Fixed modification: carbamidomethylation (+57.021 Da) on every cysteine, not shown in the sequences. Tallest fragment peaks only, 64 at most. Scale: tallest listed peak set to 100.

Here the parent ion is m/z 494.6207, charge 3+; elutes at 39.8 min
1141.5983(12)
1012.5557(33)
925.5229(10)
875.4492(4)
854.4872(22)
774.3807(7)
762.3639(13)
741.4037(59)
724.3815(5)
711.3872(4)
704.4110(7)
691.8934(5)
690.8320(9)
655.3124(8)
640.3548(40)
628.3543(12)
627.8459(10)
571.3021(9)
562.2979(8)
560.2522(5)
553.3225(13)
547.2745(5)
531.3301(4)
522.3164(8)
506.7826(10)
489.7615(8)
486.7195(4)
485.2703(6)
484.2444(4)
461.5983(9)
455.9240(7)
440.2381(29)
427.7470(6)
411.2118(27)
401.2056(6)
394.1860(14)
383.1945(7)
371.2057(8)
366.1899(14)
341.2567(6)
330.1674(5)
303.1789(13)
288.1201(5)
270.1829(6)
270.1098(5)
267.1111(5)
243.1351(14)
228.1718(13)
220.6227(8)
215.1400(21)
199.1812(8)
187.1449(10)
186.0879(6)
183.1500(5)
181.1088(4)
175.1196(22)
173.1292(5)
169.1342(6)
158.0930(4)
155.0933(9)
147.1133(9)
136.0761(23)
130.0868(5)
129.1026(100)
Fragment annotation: 175.12 is y1+ +R, 303.18 is y2+ +Q, 440.24 is y3+ +H, 220.62 is y3++, 553.32 is y4+ +L, 640.35 is y5+ +S, 741.40 is y6+ +T, 371.21 is y6++, 854.49 is y7+ +L, 427.75 is y7++, 925.52 is y8+ +A, 1012.56 is y9+ +S, 506.78 is y9++, 1141.60 is y10+ +E, 571.30 is y10++, 627.85 is y11++ +I, 691.89 is y12++ +K, 461.60 is y12+++, 228.17 is b2+ +VK, 341.26 is b3+ +I, 158.09 is y1-NH3+, 724.38 is y6-NH3+, 562.30 is y10-H2O++, 187.14 is LT-CO internal, 215.14 is LT internal, 243.14 is IE internal, 270.11 is ESA-H2O internal, 288.12 is ESA internal, 330.17 is IES internal, 401.21 is IESA internal
Candidate peptides:
* VKIESALTSLHQR (confidence 0.99)
Monoisotopic mass: 1480.8362 Da
Error: +2.8 ppm
Backbone bonds with an ion: 12 of 12
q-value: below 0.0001
Protein: Neuronal pentraxin-1 (NPTX1, A0A6J2AW27)
Residues: 199-211
Species: Zalophus californianus
Stretches of unproven order: none

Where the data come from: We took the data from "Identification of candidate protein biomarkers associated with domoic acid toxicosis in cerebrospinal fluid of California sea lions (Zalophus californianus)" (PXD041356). The sample was obtained from Zalophus californianus. Experimental condition: material: cerebrospinal fluid; setting: stranded animals in rehabilitation, collected post-mortem. The peptides result from digestion with trypsin. Acquisition instrument: Orbitrap Fusion Lumos.